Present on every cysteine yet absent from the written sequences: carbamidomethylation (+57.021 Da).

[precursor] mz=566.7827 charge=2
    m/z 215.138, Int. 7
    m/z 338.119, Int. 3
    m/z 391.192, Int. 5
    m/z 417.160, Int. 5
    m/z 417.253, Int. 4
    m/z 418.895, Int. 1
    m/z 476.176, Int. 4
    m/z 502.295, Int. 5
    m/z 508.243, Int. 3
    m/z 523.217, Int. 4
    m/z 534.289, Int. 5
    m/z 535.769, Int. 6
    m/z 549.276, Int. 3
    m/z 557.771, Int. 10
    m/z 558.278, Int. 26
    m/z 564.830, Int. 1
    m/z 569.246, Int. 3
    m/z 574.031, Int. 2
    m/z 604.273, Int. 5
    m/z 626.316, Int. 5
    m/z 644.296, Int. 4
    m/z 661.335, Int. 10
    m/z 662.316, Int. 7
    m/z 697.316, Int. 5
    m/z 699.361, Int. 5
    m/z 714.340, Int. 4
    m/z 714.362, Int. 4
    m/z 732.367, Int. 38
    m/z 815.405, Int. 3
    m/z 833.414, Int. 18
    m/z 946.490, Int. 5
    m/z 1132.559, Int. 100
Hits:
  EGLTAEDNRK (0.99)
Modifications: none
Chemical formula: C45H77N15O19
Calculated mass: 1131.5520 Da
Mass error: -1.0 ppm
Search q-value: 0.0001
Precursor neutral mass: 1131.551 Da
Residues whose order the peaks leave open: E1-G2, E6-D7, N8-K10
Ions assigned:
1132.559  precursor
732.367  y6
558.278  precursor-NH3++
833.414  y7
557.771  precursor-H2O++
661.335  y5
946.490  y8
417.160  TAED internal
714.362  y6-H2O
644.296  y5-NH3
417.253  y3
815.405  y7-H2O

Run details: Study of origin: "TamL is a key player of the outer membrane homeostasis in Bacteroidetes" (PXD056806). Source species: Flavobacterium johnsoniae. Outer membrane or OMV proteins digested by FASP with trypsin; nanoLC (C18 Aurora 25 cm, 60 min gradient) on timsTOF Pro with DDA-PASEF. The sample: medium: CYE medium. The protease used was trypsin. Instrument: timsTOF Pro.